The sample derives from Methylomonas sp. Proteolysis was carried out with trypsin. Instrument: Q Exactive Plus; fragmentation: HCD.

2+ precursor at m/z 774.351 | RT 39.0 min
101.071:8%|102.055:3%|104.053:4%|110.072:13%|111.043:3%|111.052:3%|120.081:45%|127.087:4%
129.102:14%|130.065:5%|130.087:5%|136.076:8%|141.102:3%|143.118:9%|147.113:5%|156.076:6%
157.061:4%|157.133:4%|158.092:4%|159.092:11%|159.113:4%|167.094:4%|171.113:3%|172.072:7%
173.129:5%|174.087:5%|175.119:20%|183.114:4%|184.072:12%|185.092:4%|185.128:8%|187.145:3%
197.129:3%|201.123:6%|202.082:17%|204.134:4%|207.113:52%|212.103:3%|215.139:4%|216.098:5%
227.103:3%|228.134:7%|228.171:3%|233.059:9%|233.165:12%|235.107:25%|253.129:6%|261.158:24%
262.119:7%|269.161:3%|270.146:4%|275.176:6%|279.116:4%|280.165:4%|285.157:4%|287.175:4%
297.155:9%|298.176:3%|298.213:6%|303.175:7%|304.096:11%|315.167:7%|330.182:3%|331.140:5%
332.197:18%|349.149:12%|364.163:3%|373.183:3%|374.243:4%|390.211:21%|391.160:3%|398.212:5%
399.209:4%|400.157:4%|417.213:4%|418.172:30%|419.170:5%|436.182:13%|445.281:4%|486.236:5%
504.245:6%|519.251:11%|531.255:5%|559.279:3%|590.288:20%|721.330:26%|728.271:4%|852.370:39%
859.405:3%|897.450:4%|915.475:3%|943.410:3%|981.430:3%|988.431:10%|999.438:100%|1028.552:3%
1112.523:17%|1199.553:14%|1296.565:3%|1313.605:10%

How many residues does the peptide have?
14 residues long.

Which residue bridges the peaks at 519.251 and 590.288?
Delta = 71.037; match: alanine (A) (residue mass 71.037).

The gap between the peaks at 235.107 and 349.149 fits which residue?
Peak-to-peak difference 114.042; matches asparagine (N), residue mass 114.043.

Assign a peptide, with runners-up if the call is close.
1. SFNSIFMMAESGAR (confidence 99%)

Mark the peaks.
999.44 y9
207.11 a2
120.08 Imm-F
852.37 y8
418.17 b4-H2O
721.33 y7
235.11 b2
261.16 internal IF
390.21 y4
175.12 y1
590.29 y6
202.08 internal NS
1112.52 y10
1199.55 y11
436.18 b4
184.07 internal NS-H2O
233.17 internal IF-CO
349.15 b3
519.25 y5
1313.61 y12
297.16 internal NSI-H2O
303.18 y3
262.12 internal FN
315.17 internal NSI
201.12 internal SI
331.14 b3-H2O
216.10 internal SGA
174.09 internal NS-CO
531.26 b5-H2O
173.13 internal SI-CO
158.09 y1-NH3
279.12 internal FM
183.11 internal SI-H2O
104.05 Imm-M
981.43 y9-H2O
102.06 Imm-E
1296.57 y12-NH3
373.18 y4-NH3

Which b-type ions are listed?
b2, b3 and b4.